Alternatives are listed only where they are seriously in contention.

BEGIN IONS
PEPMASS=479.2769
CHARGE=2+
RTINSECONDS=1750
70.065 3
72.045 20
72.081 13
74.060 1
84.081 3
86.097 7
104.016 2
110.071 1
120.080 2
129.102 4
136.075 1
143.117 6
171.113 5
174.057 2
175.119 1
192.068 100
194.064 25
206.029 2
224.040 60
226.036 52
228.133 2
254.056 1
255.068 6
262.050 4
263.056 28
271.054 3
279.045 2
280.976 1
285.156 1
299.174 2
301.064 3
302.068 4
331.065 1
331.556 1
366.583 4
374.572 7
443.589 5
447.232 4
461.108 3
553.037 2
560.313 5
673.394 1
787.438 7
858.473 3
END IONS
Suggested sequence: VAGGLLGSGAR - strong
Mods: none; Formula: C40H72N14O13; Calculated mass: 956.5403 Da; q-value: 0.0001; Protein match: Leucine zipper putative tumor suppressor 2 (Lzts2, Q91YU6); Position in protein: 289-299; Precursor neutral mass: 956.539 Da
Fragment matches:
| m/z | ion |
|---|---|
| 72.08 | imm(V) |
| 86.10 | imm(L/I) |
| 143.12 | a(2) |
| 171.11 | b(2) |
| 175.12 | y(1) |
| 228.13 | b(3) |
| 285.16 | b(4) |
| 447.23 | y(5) |
| 560.31 | y(6) |
| 673.39 | y(7) |
| 787.44 | y(9) |
| 858.47 | y(10) |

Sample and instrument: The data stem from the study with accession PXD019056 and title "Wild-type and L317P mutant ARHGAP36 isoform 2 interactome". This sample is of Mus musculus origin. Peptides were produced with trypsin as the protease.